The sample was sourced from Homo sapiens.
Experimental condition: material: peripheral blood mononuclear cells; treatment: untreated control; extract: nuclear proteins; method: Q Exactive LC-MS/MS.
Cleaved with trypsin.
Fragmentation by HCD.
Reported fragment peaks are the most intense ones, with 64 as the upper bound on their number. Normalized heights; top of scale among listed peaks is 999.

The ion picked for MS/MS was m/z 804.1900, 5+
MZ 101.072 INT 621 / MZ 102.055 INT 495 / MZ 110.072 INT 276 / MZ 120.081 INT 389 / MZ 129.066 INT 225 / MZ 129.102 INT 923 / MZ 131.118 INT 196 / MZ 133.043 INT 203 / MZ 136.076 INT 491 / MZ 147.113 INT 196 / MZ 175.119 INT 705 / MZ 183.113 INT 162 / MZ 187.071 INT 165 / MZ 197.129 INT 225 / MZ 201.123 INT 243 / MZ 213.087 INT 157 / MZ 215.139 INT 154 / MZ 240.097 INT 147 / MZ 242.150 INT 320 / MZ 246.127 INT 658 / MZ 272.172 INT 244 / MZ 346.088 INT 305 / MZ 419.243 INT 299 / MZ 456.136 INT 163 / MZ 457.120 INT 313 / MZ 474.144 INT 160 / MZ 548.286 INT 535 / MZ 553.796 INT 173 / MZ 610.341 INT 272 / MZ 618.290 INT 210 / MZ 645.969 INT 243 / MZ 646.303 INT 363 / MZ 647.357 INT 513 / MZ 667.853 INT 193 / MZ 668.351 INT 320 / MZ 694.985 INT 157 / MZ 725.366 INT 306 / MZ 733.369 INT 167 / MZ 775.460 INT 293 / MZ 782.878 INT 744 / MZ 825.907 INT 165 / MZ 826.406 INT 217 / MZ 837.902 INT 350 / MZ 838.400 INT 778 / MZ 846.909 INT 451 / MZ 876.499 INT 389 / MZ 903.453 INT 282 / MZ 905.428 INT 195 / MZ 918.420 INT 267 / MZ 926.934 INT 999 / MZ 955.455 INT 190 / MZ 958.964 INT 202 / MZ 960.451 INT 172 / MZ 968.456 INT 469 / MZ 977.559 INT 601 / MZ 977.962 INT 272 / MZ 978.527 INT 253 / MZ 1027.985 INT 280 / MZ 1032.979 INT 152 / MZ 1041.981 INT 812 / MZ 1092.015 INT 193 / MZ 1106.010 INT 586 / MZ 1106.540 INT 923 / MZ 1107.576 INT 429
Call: C[+57.0215]LEDLTSRRPVHGESDTEQLQDDDIETTKVEMLR isolated at M+1, probability 0.90
Elemental formula: C164H271N49O64S2
Calculated monoisotopic mass: 4014.8899 Da
Explained intensity: 63%
Bond coverage: 15 of 33
Protein: Nuclear pore complex protein Nup85 (NUP85, Q9BW27)
Taxon: Homo sapiens
Observed mass: 4015.914 Da (M+1 peak)
Fragment assignments: 175.12 y1, 419.24 y3, 548.29 y4, 647.36 y5, 876.50 y7, 553.80 y9++, 610.34 y10++, 667.85 y11++, 725.37 y12++, 782.88 y13++, 846.91 y14++, 903.45 y15++, 825.91 b14++, 926.93 b16++, 618.29 b16+++, 1041.98 b18++, 694.99 b18+++, 1106.01 b19++, 837.90 y14-H2O++, 838.40 y14-NH3++, 958.96 y16-NH3++, 918.42 b16-NH3++, 968.46 b17-H2O++, 1032.98 b18-H2O++, 133.04 a1, 246.13 a2, 187.07 internal GE, 197.13 internal PV, 215.14 internal LT, 242.15 internal QL, 346.09 internal DDD, 474.14 internal QDDD, 101.07 imm. Q, 102.06 imm. E, 110.07 imm. H, 668.35 y11++ isotope, 826.41 b14++ isotope